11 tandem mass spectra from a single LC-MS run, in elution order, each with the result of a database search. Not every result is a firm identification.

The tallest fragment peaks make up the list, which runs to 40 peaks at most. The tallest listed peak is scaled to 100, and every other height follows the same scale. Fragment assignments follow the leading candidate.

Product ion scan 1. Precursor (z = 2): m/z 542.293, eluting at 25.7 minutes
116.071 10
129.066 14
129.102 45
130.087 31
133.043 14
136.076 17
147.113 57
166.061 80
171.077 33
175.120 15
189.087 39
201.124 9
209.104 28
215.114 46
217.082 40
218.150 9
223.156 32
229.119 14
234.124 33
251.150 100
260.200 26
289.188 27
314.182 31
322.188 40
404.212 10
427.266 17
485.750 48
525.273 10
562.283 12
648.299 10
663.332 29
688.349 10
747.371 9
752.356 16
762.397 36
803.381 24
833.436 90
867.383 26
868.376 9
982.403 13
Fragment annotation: 147.113 = y1, 218.150 = y2, 289.188 = y3, 404.212 = y4, 562.283 = y6, 663.332 = y7, 762.397 = y8, 833.436 = y9, 485.750 = y10 2+, 251.150 = b2, 322.188 = b3, 129.102 = y1-H2O, 130.087 = y1-NH3, 201.124 = y2-NH3, 223.156 = a2, 189.087 = internal-TD-CO, 209.104 = internal-HA, 217.082 = internal-TD
Proposed sequence: IHAVTGTDAAK [99%]
Backbone bonds with an ion: 9 of 10 | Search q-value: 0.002

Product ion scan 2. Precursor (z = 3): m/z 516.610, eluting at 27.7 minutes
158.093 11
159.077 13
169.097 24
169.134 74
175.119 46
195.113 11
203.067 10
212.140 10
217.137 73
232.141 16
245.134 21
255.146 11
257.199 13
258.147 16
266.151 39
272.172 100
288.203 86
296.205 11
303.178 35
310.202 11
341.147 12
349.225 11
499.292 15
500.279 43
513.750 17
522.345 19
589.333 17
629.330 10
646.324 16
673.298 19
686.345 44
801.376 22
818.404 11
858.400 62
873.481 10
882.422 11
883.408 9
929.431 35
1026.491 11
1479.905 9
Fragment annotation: 175.119 = y1, 272.172 = y2, 500.279 = y4, 629.330 = y5, 686.345 = y6, 801.376 = y7, 858.400 = y8, 929.431 = y9, 1026.491 = y10, 513.750 = y10 2+, 646.324 = y13 2+, 257.199 = b2, 522.345 = b5, 310.202 = b6 2+, 158.093 = y1-NH3, 255.146 = y2-NH3, 169.097 = internal-PA, 195.113 = internal-PP, 266.151 = internal-PPA, 341.147 = internal-PAGN[Deamidated]
Proposed sequence: KKPPAPAGN[Deamidated]GEVEPR [99%]
Backbone bonds with an ion: 10 of 14 | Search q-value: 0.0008

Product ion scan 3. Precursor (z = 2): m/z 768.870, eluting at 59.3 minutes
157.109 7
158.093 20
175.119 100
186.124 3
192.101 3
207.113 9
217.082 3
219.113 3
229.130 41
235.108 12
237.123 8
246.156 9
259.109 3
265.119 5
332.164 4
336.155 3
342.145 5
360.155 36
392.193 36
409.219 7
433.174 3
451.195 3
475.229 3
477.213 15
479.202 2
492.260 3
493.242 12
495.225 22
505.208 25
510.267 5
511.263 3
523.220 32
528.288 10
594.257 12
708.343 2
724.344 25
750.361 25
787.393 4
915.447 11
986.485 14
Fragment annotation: 175.119 = y1, 528.288 = y4, 787.393 = y6, 915.447 = y8, 986.485 = y9, 235.108 = b2, 157.109 = y1-H2O, 158.093 = y1-NH3, 511.263 = y4-NH3, 433.174 = b4-H2O, 207.113 = a2
Proposed sequence: SFSEVAGAC[Carbamidomethyl]VPQQR with an M+1 precursor [75%]

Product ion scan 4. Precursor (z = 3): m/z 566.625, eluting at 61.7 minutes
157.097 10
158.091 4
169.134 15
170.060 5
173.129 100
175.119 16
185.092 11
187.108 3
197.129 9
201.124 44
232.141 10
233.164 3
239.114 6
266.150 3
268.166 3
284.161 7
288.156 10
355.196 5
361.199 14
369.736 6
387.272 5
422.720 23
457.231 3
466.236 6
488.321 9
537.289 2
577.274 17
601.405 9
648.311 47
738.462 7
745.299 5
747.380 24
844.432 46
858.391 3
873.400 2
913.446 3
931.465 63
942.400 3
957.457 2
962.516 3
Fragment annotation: 175.119 = y1, 387.272 = y3, 488.321 = y4, 601.405 = y5, 738.462 = y6, 369.736 = y6 2+, 537.289 = y9 2+, 239.114 = b2, 158.091 = y1-NH3, 942.400 = b9-H2O
Proposed sequence: HTVATDDGYHLTVLR [90%]
Backbone bonds with an ion: 7 of 14 | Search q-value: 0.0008

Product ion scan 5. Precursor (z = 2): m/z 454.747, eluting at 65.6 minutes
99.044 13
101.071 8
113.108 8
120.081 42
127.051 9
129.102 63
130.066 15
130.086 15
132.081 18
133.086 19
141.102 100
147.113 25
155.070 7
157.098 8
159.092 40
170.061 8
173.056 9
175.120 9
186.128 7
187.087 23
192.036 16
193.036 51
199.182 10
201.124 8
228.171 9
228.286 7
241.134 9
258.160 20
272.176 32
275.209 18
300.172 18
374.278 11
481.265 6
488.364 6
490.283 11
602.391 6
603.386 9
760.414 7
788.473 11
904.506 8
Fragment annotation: 175.120 = y1, 490.283 = y4, 760.414 = y7, 187.087 = b2-H2O, 120.081 = immonium F
Proposed sequence: FGNVAIMR with an M+1 precursor [55%] / SLVC[Carbamidomethyl]SSKK [10%]
More than one peptide fits the precursor and some of the fragments.

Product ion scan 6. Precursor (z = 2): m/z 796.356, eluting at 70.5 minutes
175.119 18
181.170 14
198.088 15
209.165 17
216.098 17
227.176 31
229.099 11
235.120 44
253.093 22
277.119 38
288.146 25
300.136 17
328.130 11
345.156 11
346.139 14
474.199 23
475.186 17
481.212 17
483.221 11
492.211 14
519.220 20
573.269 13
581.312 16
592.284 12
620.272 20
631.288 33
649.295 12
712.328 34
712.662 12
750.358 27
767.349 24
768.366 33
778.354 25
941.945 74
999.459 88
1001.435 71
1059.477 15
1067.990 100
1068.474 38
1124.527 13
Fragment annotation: 519.220 = y4, 1001.435 = y8, 216.098 = b2, 492.211 = b4, 198.088 = b2-H2O, 345.156 = b3-H2O, 346.139 = b3-NH3, 474.199 = b4-H2O, 475.186 = b4-NH3, 573.269 = b5-H2O, 483.221 = internal-PEQQ, 767.349 = internal-PEQQHF
Proposed sequence: QSFEVPEQQHFTD [90%]
Backbone bonds with an ion: 4 of 12 | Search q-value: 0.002

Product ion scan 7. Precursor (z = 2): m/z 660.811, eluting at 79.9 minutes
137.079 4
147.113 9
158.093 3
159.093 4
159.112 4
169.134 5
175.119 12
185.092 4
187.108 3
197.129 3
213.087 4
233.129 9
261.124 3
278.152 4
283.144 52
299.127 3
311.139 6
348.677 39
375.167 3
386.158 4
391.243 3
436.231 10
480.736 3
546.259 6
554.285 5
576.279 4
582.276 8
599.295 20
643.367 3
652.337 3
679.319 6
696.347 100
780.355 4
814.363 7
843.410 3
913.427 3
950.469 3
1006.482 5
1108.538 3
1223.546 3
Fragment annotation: 147.113 = y1, 780.355 = y7, 950.469 = y9, 1108.538 = y11, 1223.546 = y12, 213.087 = b2, 546.259 = y11-NH3 2+, 185.092 = a2
Proposed sequence: PDGTGLSC[Carbamidomethyl]SLADK [60%]

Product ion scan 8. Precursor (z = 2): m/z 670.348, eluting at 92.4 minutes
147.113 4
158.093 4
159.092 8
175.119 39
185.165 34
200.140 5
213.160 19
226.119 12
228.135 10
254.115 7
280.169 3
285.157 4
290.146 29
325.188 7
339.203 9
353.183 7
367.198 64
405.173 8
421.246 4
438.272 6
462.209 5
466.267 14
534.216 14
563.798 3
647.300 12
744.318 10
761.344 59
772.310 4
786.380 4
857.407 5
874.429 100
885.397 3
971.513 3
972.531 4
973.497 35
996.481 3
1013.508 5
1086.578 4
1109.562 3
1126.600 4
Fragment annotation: 175.119 = y1, 290.146 = y2, 405.173 = y3, 534.216 = y4, 647.300 = y5, 761.344 = y6, 874.429 = y7, 973.497 = y8, 1086.578 = y9, 254.115 = b3, 367.198 = b4, 466.267 = b5, 158.093 = y1-NH3, 744.318 = y6-NH3, 857.407 = y7-NH3, 226.119 = a3, 339.203 = a4, 438.272 = a5, 185.165 = internal-VL-CO, 200.140 = internal-IN-CO, 213.160 = internal-VL, 228.135 = internal-IN
Proposed sequence: D[Dehydrated]GVLVINIEDDR [85%]
Backbone bonds with an ion: 9 of 11 | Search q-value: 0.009

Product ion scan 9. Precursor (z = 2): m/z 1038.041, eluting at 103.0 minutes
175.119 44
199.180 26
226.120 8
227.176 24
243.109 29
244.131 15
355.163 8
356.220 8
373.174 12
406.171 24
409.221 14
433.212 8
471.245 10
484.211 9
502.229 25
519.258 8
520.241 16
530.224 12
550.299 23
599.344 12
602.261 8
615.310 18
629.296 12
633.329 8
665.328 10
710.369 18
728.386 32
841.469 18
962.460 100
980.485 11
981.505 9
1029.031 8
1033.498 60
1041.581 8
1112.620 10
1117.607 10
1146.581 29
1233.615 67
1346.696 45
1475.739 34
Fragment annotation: 175.119 = y1, 550.299 = y4, 665.328 = y5, 962.460 = y8, 1033.498 = y9, 1146.581 = y10, 1233.615 = y11, 1346.696 = y12, 1475.739 = y13, 227.176 = b2, 356.220 = b3, 471.245 = b4, 599.344 = b5, 728.386 = b6, 841.469 = b7, 1041.581 = b9, 1112.620 = b10, 710.369 = b6-H2O, 199.180 = a2, 1029.031 = precursor-NH3 2+, 244.131 = internal-DK, 355.163 = internal-EDK-H2O, 373.174 = internal-EDK
Proposed sequence: ILEDKELSLAPAEDLFDR with an M+1 precursor [99%]
Backbone bonds with an ion: 12 of 17 | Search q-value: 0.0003

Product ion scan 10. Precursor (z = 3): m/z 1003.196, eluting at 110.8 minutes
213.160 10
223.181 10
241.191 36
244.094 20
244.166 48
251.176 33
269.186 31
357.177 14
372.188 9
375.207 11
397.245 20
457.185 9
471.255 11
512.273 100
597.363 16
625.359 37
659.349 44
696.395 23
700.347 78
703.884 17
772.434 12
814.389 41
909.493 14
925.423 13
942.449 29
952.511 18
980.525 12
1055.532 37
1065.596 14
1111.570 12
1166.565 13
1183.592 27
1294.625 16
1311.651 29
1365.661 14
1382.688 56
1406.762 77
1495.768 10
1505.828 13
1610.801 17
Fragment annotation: 659.349 = y7, 772.434 = y8, 909.493 = y9, 980.525 = y10, 1111.570 = y11, 1406.762 = y14, 703.884 = y14 2+, 1505.828 = y15, 213.160 = b2, 372.188 = internal-SGIN
Proposed sequence: VISGINVYNQDADIVPVVMAHLPAGTSAR [90%]
Backbone bonds with an ion: 8 of 28 | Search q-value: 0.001

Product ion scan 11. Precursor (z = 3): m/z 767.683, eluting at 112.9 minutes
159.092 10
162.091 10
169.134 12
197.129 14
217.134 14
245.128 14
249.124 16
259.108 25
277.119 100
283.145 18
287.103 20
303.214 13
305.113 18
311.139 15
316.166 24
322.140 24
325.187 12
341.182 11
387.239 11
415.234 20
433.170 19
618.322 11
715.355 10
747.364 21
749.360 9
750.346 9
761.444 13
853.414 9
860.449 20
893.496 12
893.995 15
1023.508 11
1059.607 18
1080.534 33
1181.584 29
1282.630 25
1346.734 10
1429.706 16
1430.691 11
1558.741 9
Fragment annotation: 303.214 = y2, 618.322 = y5, 747.364 = y6, 860.449 = y7, 1023.508 = y8, 1080.534 = y9, 1181.584 = y10, 1282.630 = y11, 1429.706 = y12, 715.355 = y12 2+, 1558.741 = y13, 853.414 = y14 2+, 305.113 = b2, 433.170 = b3, 287.103 = b2-H2O, 277.119 = a2, 249.124 = internal-FT, 283.145 = internal-YF-CO, 311.139 = internal-YF, 322.140 = internal-TGY
Proposed sequence: [Acetyl]-DFQYFEFTTGYLEEADRK [85%]
Backbone bonds with an ion: 13 of 17 | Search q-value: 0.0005

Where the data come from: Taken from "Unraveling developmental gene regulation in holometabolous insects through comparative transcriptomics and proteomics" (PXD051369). This one is from Bombyx mori. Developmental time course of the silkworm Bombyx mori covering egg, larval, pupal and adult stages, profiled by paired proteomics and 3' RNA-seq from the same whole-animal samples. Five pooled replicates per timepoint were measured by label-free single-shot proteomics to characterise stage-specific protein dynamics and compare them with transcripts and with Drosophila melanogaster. Recorded for this sample: material: whole animal; time: egg, freshly laid (white); stage: egg. Proteins were digested with trypsin. Fragmentation by HCD; spectra measured on Orbitrap Exploris 480.